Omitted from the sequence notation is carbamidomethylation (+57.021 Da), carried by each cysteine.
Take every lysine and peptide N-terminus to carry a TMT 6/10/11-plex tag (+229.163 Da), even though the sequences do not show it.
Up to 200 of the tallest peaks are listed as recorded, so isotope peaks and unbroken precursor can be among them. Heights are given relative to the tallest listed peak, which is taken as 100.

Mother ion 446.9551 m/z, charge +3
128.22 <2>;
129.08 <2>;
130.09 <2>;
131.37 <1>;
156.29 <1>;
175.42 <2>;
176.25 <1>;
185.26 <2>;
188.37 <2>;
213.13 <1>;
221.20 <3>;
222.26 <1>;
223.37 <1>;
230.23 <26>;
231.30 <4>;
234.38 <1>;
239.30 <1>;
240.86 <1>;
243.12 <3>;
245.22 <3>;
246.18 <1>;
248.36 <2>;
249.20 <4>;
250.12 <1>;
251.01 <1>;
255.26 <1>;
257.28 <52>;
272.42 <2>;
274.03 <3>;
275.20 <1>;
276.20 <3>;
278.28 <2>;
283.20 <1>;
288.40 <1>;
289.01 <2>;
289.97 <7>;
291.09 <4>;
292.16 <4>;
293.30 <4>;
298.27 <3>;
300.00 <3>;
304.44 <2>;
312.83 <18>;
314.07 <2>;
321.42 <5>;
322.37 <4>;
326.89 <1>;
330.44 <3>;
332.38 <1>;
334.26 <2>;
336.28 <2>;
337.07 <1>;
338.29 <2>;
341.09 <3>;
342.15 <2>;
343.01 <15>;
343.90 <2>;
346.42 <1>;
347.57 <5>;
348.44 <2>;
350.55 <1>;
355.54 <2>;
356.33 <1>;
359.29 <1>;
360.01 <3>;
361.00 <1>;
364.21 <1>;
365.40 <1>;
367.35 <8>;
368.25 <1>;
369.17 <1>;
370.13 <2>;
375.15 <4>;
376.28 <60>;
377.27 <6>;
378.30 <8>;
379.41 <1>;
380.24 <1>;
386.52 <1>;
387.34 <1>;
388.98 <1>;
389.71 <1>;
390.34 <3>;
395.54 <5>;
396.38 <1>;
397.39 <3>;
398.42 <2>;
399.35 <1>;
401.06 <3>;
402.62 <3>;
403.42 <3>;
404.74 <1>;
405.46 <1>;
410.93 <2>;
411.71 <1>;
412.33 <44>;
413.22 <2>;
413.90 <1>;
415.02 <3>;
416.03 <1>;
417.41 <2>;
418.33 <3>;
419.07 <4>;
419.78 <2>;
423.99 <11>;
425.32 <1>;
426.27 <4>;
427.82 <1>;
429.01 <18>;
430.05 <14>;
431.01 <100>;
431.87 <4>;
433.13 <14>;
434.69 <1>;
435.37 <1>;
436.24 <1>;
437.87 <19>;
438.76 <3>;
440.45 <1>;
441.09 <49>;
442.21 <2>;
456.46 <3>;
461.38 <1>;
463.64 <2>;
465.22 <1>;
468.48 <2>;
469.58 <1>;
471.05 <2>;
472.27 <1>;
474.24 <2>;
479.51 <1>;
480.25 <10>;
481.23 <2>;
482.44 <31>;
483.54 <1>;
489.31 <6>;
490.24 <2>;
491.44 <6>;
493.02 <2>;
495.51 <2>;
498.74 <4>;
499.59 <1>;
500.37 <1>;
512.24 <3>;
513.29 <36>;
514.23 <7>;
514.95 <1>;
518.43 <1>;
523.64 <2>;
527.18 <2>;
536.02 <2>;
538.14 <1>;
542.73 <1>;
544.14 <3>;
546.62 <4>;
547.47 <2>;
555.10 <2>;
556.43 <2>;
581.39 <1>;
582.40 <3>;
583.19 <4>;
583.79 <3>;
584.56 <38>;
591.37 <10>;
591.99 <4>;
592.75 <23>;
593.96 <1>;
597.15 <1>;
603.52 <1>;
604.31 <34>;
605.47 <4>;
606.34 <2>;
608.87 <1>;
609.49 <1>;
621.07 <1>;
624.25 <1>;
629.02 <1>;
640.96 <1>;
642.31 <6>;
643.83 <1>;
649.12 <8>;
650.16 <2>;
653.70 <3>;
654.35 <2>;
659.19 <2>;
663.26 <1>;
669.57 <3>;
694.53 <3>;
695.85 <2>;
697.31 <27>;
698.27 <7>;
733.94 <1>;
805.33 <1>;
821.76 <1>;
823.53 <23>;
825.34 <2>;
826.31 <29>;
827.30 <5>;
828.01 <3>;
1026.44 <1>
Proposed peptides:
1) LLGALEHK [99%]
Modifications: only the fixed ones; Precursor mass error: -0.1 ppm; Bonds covered: 3 of 7; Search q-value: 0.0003; Neutral mass: 1337.843 Da; Stretches of unproven order: L2-L5, E6-H7
Ion assignments: y1 = 376.28; y2++ or b3++ = 257.28; prec-H2O+++ = 441.09; y2 or b3 = 513.29; b7++ = 482.44; y5 or b6 = 826.31; b5 = 697.31; b1 = 343.01; y6-H2O++ = 433.13; b5 13C = 698.27; y3 = 642.31; y1 13C = 377.27

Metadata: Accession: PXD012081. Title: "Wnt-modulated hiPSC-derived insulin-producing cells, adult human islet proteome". Species: Homo sapiens. Digestion was done with trypsin. Fragmentation by CID; spectra measured on Orbitrap Fusion. MS2 resolution: low (0.5 m/z tolerance).